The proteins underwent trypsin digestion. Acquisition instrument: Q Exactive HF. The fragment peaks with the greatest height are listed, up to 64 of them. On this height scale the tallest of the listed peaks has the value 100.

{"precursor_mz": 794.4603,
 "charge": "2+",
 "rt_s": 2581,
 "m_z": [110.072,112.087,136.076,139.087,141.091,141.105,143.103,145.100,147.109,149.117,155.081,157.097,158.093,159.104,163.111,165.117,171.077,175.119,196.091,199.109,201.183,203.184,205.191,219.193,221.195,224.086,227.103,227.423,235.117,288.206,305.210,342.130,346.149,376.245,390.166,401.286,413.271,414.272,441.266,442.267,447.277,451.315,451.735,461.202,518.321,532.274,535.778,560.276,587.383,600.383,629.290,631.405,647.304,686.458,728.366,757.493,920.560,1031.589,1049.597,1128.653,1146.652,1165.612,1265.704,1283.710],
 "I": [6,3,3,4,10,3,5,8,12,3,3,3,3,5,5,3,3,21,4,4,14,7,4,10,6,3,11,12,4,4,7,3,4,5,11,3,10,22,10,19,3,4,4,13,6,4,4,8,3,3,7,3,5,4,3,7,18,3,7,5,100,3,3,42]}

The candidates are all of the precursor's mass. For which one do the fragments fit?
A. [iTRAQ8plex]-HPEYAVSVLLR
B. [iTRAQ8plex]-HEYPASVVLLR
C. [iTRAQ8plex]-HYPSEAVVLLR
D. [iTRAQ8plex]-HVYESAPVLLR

[iTRAQ8plex]-HPEYAVSVLLR, labeled A.

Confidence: very strong, 99%
Assigned peaks: 175.12 y1, 288.21 y2, 401.29 y3, 587.38 y5, 686.46 y6, 757.49 y7, 920.56 y8, 1049.60 y9, 1146.65 y10, 442.27 b1, 451.74 b5^2, 158.09 y1-NH3, 1031.59 y9-H2O, 1128.65 y10-H2O, 535.78 b7-H2O^2, 414.27 a1, 199.11 int PE-CO, 227.10 int PE, 390.17 int PEY, 461.20 int PEYA, 560.28 int PEYAV, 647.30 int PEYAVS, 110.07 Imm-H, 112.09 Imm-R-NH3, 136.08 Imm-Y